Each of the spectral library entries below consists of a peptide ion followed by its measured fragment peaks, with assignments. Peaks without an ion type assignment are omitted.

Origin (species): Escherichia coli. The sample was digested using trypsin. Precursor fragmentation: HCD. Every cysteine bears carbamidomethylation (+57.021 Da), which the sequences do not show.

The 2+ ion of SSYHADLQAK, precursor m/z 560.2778
* m/z 973.435 (17) b9
* m/z 945.475 (14) y8
* m/z 902.398 (32) b8
* m/z 782.417 (67) y7
* m/z 774.340 (31) b7
* m/z 746.345 (12) a7
* m/z 661.251 (40) b6
* m/z 645.358 (97) y6
* m/z 574.321 (27) y5
* m/z 551.773 (23) parent-H2O++ 13C
* m/z 551.269 (22) parent-H2O++
* m/z 546.231 (19) b5
* m/z 516.758 (20) y9++
* m/z 475.192 (29) b4
* m/z 473.243 (37) y8++
* m/z 459.292 (30) y4
* m/z 447.199 (25) a4
* m/z 391.711 (100) y7++
* m/z 324.130 (10) int HAD
* m/z 320.124 (12) b3-H2O
* m/z 301.128 (11) int YH
* m/z 229.117 (11) int DL
* m/z 218.150 (45) y2
* m/z 201.123 (21) y2-NH3
* m/z 200.139 (14) y2-H2O
* m/z 175.071 (16) b2
Chance of being right: 99%